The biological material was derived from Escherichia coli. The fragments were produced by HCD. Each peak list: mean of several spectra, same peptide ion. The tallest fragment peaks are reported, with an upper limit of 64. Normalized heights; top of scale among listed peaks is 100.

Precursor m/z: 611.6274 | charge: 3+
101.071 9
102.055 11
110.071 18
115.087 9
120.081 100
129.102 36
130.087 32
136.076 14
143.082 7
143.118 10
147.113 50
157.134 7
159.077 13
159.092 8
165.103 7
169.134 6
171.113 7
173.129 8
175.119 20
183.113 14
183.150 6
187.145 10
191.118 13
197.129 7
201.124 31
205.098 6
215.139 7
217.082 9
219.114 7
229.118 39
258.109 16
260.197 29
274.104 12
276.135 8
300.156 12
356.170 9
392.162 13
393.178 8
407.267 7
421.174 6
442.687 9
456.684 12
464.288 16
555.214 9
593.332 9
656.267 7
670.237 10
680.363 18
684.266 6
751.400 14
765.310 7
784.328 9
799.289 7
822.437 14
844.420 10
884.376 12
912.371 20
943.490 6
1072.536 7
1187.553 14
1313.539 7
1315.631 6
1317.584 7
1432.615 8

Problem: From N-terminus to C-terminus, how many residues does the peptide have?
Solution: 17 residues long.

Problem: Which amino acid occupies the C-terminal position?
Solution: Lysine (K)

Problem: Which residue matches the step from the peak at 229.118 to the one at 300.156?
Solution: The difference is 71.038, which corresponds to alanine (A), residue mass 71.037.

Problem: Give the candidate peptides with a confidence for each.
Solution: IDAAFQDEVAASEGFLK plus a sodium ion in place of a proton (+21.982 Da), site not determined [very high]

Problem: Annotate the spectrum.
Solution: 147.113 is y1, 260.197 is y2, 407.267 is y3, 464.288 is y4, 593.332 is y5, 680.363 is y6, 751.400 is y7, 822.437 is y8, 1187.553 is y11, 229.118 is b2, 300.156 is b3, 912.371 is b8, 129.102 is y1-18, 130.087 is y1-17, 201.124 is a2, 884.376 is a8, 115.087 is internal AA-28, 143.082 is internal AA, 143.118 is internal VA-28, 159.077 is internal AS, 171.113 is internal VA, 191.118 is internal AF-28, 205.098 is internal GF, 217.082 is internal SE, 219.114 is internal AF, 258.109 is internal DAA, 274.104 is internal SEG, 276.135 is internal FQ, 421.174 is internal SEGF, 101.071 is imm Q, 102.055 is imm E, 120.081 is imm F

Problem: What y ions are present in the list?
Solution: y1, y2, y3, y4, y5, y6, y7, y8 and y11.

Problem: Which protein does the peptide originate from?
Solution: Histidine-binding periplasmic protein (hisJ, P0AEU0), residues 177 to 193.